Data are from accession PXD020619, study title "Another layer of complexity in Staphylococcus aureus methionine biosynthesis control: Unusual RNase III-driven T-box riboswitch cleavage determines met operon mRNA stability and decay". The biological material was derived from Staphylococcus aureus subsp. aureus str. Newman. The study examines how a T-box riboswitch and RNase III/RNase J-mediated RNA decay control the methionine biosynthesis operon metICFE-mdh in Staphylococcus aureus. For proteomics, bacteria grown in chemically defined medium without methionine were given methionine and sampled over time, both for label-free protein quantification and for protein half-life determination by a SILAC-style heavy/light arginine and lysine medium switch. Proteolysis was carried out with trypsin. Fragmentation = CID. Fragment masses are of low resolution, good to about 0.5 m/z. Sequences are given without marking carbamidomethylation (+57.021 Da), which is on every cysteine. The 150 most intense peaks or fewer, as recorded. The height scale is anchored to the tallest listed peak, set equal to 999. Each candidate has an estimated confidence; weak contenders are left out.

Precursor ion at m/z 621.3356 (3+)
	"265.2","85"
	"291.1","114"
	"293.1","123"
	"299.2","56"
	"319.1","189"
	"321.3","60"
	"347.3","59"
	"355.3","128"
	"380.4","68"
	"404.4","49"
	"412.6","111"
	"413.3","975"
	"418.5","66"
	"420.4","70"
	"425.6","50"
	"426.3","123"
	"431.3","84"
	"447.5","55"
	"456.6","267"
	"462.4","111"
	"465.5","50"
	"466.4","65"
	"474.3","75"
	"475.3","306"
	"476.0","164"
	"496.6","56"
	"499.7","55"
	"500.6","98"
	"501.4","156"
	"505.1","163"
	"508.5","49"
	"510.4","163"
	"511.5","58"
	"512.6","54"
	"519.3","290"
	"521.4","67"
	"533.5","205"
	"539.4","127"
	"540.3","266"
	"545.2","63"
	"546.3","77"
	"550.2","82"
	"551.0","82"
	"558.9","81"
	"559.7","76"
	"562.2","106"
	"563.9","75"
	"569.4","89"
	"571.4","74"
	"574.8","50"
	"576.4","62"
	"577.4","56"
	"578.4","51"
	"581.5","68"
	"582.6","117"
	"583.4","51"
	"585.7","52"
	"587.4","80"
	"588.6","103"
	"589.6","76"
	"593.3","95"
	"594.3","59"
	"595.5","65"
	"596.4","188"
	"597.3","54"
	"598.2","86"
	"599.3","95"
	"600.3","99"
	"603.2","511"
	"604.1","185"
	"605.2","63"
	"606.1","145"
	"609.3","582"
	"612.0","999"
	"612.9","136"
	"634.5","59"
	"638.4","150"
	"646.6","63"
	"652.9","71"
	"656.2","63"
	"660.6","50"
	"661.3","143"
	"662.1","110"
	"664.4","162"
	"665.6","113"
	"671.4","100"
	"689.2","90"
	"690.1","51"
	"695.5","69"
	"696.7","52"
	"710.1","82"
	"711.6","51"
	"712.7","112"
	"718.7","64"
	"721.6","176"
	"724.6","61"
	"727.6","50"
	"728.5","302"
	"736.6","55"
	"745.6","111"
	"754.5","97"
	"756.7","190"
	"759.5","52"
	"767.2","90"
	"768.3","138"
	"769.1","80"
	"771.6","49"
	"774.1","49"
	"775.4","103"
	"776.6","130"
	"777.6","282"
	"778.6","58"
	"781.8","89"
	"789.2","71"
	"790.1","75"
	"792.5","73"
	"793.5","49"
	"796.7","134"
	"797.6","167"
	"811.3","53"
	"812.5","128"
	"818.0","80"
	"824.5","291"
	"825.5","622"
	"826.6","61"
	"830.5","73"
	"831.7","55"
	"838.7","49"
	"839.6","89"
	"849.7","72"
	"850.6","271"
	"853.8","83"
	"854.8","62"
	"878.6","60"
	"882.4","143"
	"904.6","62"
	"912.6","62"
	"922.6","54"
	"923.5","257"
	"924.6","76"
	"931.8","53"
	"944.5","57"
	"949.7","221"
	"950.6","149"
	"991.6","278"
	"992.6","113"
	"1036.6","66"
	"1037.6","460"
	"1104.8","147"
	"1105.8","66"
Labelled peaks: 355.3 is y3 +AVR[Label:13C(6)15N(4)]; 426.3 is y4 +A; 540.3 is y5 +N; 671.4 is y6 +M; 728.5 is y7 +G; 825.5 is y8 +P; 413.3 is y8++; 571.4 is y12++; 321.3 is b3 +K[Label:13C(6)15N(2)]IA; 420.4 is b4 +V; 533.5 is b5 +L; 634.5 is b6 +T; 721.6 is b7 +S; 1037.6 is b11; 519.3 is b11++; 596.4 is b13++ +PG; 754.5 is b16++ +MNA; 839.6 is b18++ +AV; 826.6 is y8 isotope
Sequence: K[Label:13C(6)15N(2)]IAVLTSGGDSPGMNAAVR[Label:13C(6)15N(4)] (high, 99%)
Theoretical neutral mass: 1860.9846 Da
Mass error: +0.2 ppm
Bonds covered: 12 of 18
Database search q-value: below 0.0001
From protein: ATP-dependent 6-phosphofructokinase (pfkA, A6QHN3)
Organism: Staphylococcus aureus
Observed mass: 1860.985 Da
Residues the ladder does not order: K1-A3, G8-S11, A17-V18